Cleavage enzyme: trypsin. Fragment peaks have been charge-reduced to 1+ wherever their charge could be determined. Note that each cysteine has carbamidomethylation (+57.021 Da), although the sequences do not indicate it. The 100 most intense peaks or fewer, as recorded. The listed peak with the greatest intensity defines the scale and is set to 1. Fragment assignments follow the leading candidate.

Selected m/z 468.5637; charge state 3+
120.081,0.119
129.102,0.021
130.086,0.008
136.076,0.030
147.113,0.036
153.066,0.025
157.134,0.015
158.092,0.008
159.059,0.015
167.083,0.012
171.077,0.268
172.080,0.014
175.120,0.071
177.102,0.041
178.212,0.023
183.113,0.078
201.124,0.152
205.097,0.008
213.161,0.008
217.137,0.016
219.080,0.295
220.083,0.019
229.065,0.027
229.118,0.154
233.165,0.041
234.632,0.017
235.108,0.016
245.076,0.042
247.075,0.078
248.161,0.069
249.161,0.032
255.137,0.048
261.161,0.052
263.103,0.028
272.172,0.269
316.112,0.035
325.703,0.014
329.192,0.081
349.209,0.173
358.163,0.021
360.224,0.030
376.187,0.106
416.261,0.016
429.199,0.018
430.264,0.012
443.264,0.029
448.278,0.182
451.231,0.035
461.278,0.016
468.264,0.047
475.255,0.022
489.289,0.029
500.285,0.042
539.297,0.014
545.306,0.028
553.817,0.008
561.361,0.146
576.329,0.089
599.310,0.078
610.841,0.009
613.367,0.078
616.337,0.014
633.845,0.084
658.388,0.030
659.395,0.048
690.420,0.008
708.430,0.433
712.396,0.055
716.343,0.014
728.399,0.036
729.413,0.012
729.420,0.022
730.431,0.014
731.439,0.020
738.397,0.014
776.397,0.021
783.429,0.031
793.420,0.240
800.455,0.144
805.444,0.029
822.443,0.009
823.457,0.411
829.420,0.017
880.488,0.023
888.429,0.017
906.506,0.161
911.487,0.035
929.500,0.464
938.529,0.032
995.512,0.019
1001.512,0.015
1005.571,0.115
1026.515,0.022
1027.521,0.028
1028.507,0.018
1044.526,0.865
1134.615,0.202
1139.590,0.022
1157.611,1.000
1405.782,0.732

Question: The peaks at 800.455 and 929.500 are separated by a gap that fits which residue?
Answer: The difference is 129.045, which corresponds to glutamate (E), residue mass 129.043.

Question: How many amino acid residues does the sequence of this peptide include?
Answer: Residues: 12.

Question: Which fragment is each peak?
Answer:
y1-NH3: 158.092
y1: 175.120
a2: 219.080
a2 isotope: 220.083
b2-H2O: 229.065
b2: 247.075
internal DEA: 316.112
y3: 329.192
internal IDE: 358.163
internal IDEA: 429.199
y5-NH3: 599.310
y5: 616.337
y6-NH3: 712.396
y6: 729.420
y6 isotope: 730.431
y7-NH3: 783.429
y7: 800.455
y8-H2O: 911.487
y8: 929.500
y9-H2O: 1026.515
y9: 1044.526
y10-H2O: 1139.590
y10: 1157.611

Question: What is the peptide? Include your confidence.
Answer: DMIDEALMRPGR - 0.99

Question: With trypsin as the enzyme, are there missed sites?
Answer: No missed sites.

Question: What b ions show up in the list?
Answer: b2.